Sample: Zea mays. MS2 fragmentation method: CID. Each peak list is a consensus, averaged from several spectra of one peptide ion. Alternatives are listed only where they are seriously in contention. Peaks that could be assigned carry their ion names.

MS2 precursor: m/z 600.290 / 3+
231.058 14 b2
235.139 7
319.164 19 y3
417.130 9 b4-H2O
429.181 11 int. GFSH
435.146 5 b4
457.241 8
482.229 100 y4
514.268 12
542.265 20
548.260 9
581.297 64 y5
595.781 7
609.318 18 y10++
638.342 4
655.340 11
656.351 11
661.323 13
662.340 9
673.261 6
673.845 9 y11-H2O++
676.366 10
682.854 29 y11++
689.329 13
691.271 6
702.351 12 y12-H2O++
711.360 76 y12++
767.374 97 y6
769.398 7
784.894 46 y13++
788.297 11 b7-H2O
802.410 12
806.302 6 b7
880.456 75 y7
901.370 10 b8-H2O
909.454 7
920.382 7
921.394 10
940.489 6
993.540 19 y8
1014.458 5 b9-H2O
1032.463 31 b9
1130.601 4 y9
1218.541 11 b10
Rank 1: DDFGFSHILWVYSGR
Match confidence: high
Backbone bonds with an ion: 11 of 14 | Order taken from the database: S13-R15